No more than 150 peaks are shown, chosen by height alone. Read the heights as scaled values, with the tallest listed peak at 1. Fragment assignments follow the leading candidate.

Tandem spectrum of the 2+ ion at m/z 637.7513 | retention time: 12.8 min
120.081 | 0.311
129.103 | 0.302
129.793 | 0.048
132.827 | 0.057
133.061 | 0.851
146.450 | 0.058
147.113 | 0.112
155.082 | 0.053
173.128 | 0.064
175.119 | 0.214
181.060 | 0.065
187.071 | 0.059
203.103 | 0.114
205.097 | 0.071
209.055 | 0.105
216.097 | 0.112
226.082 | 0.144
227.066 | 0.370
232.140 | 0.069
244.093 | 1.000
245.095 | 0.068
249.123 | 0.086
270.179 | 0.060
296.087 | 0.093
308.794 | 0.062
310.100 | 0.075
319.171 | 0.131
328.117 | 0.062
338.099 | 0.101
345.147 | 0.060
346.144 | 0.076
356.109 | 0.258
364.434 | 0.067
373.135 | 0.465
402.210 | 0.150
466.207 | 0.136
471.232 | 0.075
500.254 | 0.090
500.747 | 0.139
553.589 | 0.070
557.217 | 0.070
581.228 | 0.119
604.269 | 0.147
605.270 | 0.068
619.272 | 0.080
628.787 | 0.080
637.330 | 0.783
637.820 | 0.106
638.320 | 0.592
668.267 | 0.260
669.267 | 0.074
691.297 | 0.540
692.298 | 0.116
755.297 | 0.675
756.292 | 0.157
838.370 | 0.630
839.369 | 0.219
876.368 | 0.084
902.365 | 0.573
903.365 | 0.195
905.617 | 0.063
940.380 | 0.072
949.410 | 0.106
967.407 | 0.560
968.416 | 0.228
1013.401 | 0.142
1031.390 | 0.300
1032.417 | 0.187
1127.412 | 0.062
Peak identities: 175.119: y1 +R, 319.171: y3 +GS, 466.207: y4 +M(ox), 581.228: y5 +D, 668.267: y6 +S, 755.297: y7 +S, 902.365: y8 +F, 244.093: b2 +DQ, 373.135: b3 +E, 402.210: y4-CH4SO, 604.269: y6-CH4SO, 691.297: y7-CH4SO, 838.370: y8-CH4SO, 967.407: y9-CH4SO, 1013.401: y9-H2O, 226.082: b2-H2O, 227.066: b2-NH3, 356.109: b3-NH3, 216.097: a2, 120.081: immonium F, 245.095: b2 M+1, 605.270: y6-CH4SO M+1, 669.267: y6 M+1, 692.298: y7-CH4SO M+1, 839.369: y8-CH4SO M+1, 903.365: y8 M+1, 968.416: y9-CH4SO M+1
Leading candidate: DQEFSSDM(ox)GSR
Confidence: 0.99
Mods: oxidation on M8; Calculated mass: 1273.4881 Da; Precursor error: -0.0 ppm; Bonds covered: 8 of 10; Stretches of unproven order: D1-Q2, G9-S10

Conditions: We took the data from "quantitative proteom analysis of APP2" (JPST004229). Sample origin: Arabidopsis thaliana. Digestion: trypsin. Tandem mass spectra were obtained on Orbitrap Exploris 480 by means of HCD fragmentation.